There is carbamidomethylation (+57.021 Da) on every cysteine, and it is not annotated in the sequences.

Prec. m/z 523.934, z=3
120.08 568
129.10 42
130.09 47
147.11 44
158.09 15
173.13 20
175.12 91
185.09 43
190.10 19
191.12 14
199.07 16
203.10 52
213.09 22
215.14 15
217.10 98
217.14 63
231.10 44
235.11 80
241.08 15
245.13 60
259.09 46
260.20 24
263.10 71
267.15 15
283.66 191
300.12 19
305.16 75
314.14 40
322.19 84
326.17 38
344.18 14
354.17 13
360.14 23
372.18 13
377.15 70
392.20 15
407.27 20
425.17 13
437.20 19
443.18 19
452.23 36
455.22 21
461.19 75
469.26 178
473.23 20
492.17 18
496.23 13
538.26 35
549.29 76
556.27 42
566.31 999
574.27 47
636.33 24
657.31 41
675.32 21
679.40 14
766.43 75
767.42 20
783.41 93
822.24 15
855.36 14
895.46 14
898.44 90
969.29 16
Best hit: TTEELTESIPFFR, probability 99%
Mods: none; Chemical formula: C71H108N16O24; Calculated monoisotopic mass: 1568.7722 Da; Intensity explained: 76%; Bonds covered: 10 of 12; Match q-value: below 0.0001
Peaks accounted for: [(566.31, "y4"), (120.08, "immonium F"), (283.66, "y4++"), (469.26, "y3"), (175.12, "y1"), (322.19, "y2"), (549.29, "y4-NH3"), (305.16, "y2-NH3"), (766.43, "y6"), (461.19, "b4"), (217.14, "int PF-CO"), (245.13, "int PF"), (203.10, "b2"), (574.27, "b5"), (259.09, "int EE"), (231.10, "int TE"), (185.09, "b2-H2O"), (556.27, "b5-H2O"), (657.31, "b6-H2O"), (314.14, "b3-H2O"), (326.17, "int ELT-H2O"), (452.23, "y3-NH3"), (360.14, "int TEE"), (213.09, "int TE-H2O"), (675.32, "b6"), (473.23, "int TEEL"), (443.18, "b4-H2O"), (241.08, "int EE-H2O"), (158.09, "y1-NH3"), (392.20, "int PFF"), (215.14, "int LT"), (679.40, "y5"), (344.18, "int ELT"), (895.46, "y7"), (354.17, "int EEL-H2O"), (372.18, "int EEL")]

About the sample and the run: Sample: Arabidopsis thaliana. Sample details: strain: Col-0; genotype: wild type; material: seedlings (cotyledons); treatment: lincomycin; time: 6 days after sowing; extract: soluble protein fraction. The proteins underwent trypsin digestion. Run on Q Exactive.